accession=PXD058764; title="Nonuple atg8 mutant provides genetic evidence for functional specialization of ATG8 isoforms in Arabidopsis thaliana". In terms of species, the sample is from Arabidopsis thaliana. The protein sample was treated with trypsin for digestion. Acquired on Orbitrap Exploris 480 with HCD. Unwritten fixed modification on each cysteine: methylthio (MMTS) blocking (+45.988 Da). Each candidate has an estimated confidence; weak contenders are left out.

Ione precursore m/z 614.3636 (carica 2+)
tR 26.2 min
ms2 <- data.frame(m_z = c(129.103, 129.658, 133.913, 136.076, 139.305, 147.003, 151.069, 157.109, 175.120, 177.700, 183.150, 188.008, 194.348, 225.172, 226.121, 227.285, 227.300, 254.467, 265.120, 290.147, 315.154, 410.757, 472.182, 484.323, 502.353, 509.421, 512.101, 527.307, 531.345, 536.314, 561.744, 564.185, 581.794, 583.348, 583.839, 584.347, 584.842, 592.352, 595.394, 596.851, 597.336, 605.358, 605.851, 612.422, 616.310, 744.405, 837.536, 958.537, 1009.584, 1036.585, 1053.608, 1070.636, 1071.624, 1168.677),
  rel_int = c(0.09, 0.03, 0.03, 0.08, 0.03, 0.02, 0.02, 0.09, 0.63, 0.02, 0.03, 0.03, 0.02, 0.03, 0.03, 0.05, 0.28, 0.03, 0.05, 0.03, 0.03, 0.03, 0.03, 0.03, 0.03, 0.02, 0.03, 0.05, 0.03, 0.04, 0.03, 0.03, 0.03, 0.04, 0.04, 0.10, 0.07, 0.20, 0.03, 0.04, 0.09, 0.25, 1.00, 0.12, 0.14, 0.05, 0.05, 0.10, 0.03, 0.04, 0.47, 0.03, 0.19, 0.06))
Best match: RITIKPQTDR
Confidence: secure
PTMs: none
Theoretical neutral mass: 1226.7095 Da
Bond coverage: 7 of 9
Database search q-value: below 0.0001
Measured neutral mass: 1226.713 Da
Order taken from the database: T3-I4, P6-Q7
Labelled peaks: {"175.120": "y1", "290.147": "y2", "616.310": "y5", "744.405": "y6", "958.537": "y8", "1071.624": "y9", "536.314": "y9^2", "484.323": "b4", "612.422": "b5", "837.536": "b7", "1053.608": "b9", "527.307": "b9^2", "157.109": "y1-H2O", "595.394": "b5-NH3", "410.757": "b7-NH3^2", "1036.585": "b9-NH3", "605.358": "precursor-H2O^2", "605.851": "precursor-NH3^2", "226.121": "PQ internal"}